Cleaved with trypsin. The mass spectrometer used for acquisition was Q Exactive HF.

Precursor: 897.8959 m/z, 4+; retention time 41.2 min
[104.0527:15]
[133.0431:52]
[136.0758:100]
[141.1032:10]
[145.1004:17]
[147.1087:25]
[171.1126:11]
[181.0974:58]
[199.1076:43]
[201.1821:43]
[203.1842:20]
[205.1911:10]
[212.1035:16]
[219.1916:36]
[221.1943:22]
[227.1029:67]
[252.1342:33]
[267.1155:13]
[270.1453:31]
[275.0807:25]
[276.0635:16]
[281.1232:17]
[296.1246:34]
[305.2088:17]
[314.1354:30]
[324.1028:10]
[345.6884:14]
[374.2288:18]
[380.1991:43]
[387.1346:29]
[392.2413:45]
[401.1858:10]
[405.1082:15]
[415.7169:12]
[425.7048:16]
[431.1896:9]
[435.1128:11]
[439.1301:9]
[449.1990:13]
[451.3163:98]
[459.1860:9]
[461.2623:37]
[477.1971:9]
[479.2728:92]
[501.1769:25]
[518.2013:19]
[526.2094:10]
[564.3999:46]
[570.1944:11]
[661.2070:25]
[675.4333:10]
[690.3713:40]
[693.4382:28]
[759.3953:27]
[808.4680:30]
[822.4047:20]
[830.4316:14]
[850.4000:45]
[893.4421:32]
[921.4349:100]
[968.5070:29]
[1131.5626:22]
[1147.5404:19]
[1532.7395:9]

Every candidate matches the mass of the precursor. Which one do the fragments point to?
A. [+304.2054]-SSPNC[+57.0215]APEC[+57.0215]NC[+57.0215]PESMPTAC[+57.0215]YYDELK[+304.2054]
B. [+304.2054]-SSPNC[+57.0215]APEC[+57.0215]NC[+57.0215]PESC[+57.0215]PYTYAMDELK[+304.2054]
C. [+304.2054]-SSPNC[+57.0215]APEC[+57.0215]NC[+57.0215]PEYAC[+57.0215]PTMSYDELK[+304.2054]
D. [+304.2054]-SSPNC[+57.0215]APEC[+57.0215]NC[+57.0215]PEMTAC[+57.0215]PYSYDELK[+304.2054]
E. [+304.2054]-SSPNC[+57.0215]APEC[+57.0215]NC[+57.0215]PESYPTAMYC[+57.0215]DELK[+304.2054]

E fits best.

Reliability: 99%
Ion assignments:
m/z 136.0758: Imm-Y
m/z 921.4349: b6
m/z 451.3163: y1
m/z 479.2728: b2
m/z 227.1029: PE internal
m/z 181.0974: PT-H2O internal
m/z 133.0431: Imm-C(cam)
m/z 564.3999: y2
m/z 850.4000: b5
m/z 392.2413: b1
m/z 199.1076: PT internal
m/z 690.3713: b4
m/z 461.2623: b2-H2O
m/z 296.1246: PES-H2O internal
m/z 252.1342: PTA-H2O internal
m/z 893.4421: a6
m/z 270.1453: PTA internal
m/z 314.1354: PES internal
m/z 808.4680: y4
m/z 387.1346: PEC[+57.0215] internal
m/z 968.5070: y5
m/z 693.4382: y3
m/z 501.1769: PEC[+57.0215]N internal
m/z 661.2070: PEC[+57.0215]NC[+57.0215] internal
m/z 275.0807: NC[+57.0215] internal
m/z 1131.5626: y6
m/z 822.4047: a5
m/z 1147.5404: b8
m/z 305.2088: intact tag
m/z 212.1035: PN internal
m/z 276.0635: C[+57.0215]D internal
m/z 405.1082: C[+57.0215]DE internal
m/z 104.0527: Imm-M
m/z 449.1990: SYPT internal
m/z 171.1126: PT-CO internal
m/z 435.1128: C[+57.0215]NC[+57.0215] internal
m/z 675.4333: y3-H2O
m/z 324.1028: YC[+57.0215] internal
m/z 401.1858: PTAM internal
m/z 477.1971: PESY internal